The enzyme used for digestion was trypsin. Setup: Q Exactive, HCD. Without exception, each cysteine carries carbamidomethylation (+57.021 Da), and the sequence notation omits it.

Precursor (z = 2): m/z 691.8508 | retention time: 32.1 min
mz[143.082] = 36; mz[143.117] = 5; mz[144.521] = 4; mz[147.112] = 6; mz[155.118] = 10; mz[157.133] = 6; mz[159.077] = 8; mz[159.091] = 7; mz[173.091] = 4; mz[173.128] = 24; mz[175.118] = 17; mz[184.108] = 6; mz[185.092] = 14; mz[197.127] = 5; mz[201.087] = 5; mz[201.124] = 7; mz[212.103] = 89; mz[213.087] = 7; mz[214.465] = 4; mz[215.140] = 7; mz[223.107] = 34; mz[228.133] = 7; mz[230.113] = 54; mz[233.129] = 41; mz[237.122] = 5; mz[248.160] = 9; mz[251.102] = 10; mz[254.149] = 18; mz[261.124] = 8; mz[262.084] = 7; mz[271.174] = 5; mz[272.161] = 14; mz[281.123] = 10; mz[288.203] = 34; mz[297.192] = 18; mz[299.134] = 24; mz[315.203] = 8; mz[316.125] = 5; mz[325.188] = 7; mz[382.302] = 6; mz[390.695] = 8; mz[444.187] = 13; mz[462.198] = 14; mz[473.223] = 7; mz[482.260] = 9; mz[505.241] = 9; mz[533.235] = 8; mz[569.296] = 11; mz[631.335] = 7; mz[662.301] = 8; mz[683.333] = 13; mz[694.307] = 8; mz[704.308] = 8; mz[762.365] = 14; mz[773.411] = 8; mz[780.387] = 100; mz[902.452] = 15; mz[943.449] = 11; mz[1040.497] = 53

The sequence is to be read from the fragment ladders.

The precursor ion at m/z 691.8508 carries charge 2+, so its neutral mass is 1381.687 Da.

y ions in order from the C-terminus, measured from water plus a proton (19.018):
y1 147.112: +128.094 = K
y2 248.160: +101.048 = T
y4 482.260: +234.100 = a mass that would fit A + Y, or F + S, or H + P
y5 569.296: +87.036 = S
y6 683.333: +114.037 = N
y7 780.387: +97.054 = P
y8 943.449: +163.062 = Y
y9 1040.497: +97.048 = P
Remaining mass between the last y ion and MH+: 342.20 = a mass that would fit R + W

b series read N-terminus first; origin at a proton (1.007):
b2 143.082: +142.075 = maybe A + A
b3 230.113: +87.031 = S

b 230.113 plus y 1040.497 differs from the neutral mass plus two protons by 113.09 = L/I

That gives [142.075 Da]SLPYPNS[234.100 Da]TK; these steps do not settle the rest. Read L as L or I.

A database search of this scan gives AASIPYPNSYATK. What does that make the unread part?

AA accounts for the 142.075 gap (calc. 142.074).
YA accounts for the 234.100 gap (calc. 234.100).
The peptide's calculated mass is 1381.688 Da.

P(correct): 99%
Ion assignments: y1 = 147.112; y2 = 248.160; y4 = 482.260; y5 = 569.296; y6 = 683.333; y7 = 780.387; y7^2 = 390.695; y8 = 943.449; y9 = 1040.497; b2 = 143.082; b3 = 230.113; b3-18 = 212.103; b4-18 = 325.188; internal-AS = 159.077; internal-AT = 173.091; internal-SI-28 = 173.128; internal-SI = 201.124; internal-SY-28 = 223.107; internal-PY-28 = 233.129; internal-SY = 251.102; internal-ASI-18 = 254.149; internal-PY = 261.124; internal-ASI = 272.161; internal-PNS-18 = 281.123; internal-PNS = 299.134; internal-YPNS = 462.198; internal-PNSYA = 533.235